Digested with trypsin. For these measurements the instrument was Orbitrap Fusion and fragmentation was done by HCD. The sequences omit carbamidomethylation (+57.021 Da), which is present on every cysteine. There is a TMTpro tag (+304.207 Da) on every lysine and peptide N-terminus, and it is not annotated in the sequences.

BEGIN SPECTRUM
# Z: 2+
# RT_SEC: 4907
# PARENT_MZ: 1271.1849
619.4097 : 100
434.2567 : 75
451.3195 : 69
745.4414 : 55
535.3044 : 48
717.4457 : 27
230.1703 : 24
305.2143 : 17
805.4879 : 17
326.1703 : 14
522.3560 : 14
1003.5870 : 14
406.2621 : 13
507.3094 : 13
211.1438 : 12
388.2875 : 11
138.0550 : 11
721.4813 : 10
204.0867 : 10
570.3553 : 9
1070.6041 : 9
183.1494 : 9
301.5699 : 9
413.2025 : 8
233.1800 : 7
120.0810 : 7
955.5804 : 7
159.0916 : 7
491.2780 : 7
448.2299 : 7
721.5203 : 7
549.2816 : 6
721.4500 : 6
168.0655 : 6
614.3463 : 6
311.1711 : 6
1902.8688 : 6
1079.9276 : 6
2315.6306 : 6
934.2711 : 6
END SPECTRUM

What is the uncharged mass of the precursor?
In daltons, 2540.355, from (m/z − 1.00728) × 2.

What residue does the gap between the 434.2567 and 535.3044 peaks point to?
The observed gap, 101.0477, agrees with the residue mass of threonine (T), 101.0477.

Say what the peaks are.
y1 = 451.32, y2 = 522.36, y3 = 619.41, y4 = 805.49, y6 = 1003.59, b1 = 434.26, b2 = 535.30, b4 = 745.44, b6 = 955.58, b7 = 1070.60, b3-H2O = 614.35, a1 = 406.26, a2 = 507.31, a4 = 717.45, int PL-CO = 183.15, int PL = 211.14, int PID = 326.17, int PIDS = 413.20, F immonium = 120.08, W immonium = 159.09, tag ion = 305.21

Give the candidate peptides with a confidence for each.
ETPLPIDSSM[+15.9949]FPTWPAK, probability 99%

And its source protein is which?
Protein kinase domain-containing protein (AABR07040938.1, A0ABK0LRM0), residues 642 to 658 (other genes whose proteins hold it: 1).

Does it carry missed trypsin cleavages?
No, none.

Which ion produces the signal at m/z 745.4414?
The ion b4 accounts for m/z 745.4414: the first 4 residues (ETPL), charge 1+.